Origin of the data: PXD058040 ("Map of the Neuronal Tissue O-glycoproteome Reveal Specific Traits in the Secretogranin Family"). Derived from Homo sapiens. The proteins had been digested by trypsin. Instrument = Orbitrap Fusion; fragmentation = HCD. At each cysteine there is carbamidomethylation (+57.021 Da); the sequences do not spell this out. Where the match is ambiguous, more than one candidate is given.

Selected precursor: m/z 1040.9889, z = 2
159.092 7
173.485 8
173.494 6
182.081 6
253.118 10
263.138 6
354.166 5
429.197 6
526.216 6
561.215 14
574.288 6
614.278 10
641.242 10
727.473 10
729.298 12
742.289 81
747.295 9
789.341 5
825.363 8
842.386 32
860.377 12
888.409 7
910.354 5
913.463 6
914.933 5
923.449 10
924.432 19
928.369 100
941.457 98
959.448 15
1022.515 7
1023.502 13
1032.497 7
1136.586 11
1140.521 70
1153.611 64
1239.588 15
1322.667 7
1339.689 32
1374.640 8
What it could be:
- GELENADLVVLWTDGDTAY [confident]
Mods: none | Elemental formula: C92H137N21O34 | Calculated monoisotopic mass: 2079.9637 Da | Precursor error: -0.2 ppm | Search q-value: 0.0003 | Source protein: Dopamine beta-hydroxylase (DBH, P09172) | Organism: Homo sapiens | Residues whose order the peaks leave open: G1-E4, N5-A6, V10-L11, G15-D16
Fragment assignments: [(159.09, "imm(W)"), (182.08, "y(1)"), (253.12, "y(2)"), (354.17, "y(3)"), (429.20, "b(4)"), (526.22, "y(5)"), (614.28, "b(6)"), (641.24, "y(6)"), (729.30, "b(7)"), (742.29, "y(7)"), (825.36, "b(8)-17"), (842.39, "b(8)"), (910.35, "y(8)-18"), (913.46, "a(9)"), (923.45, "b(9)-18"), (924.43, "b(9)-17"), (928.37, "y(8)"), (941.46, "b(9)"), (1022.52, "b(10)-18"), (1023.50, "b(10)-17"), (1136.59, "b(11)-17"), (1140.52, "y(10)"), (1153.61, "b(11)"), (1239.59, "y(11)"), (1322.67, "b(12)-17"), (1339.69, "b(12)")]